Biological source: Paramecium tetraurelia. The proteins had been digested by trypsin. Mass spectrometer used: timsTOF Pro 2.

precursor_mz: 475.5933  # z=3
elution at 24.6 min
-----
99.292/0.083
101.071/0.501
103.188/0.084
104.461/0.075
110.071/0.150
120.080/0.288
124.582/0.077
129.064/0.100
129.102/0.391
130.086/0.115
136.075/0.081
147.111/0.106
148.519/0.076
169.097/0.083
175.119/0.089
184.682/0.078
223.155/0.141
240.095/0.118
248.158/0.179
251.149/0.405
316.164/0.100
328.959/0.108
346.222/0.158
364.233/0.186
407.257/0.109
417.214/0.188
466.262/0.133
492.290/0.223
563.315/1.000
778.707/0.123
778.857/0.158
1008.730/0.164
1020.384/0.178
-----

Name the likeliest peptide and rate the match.
HIIQQGGQPAFTK, very strong

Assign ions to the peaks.
  563.315 y5
  101.071 imm Q
  251.149 b2
  129.102 y1-H2O
  120.080 imm F
  492.290 b4
  364.233 b3
  248.158 y2
  346.222 b3-H2O
  110.071 imm H
  223.155 a2
  466.262 y4
  130.086 y1-NH3
  147.111 y1
  316.164 internal PAF
  169.097 internal PA
  124.582 y2 2+

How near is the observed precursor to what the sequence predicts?
Calculated m/z: 475.5930; error: +0.6 ppm.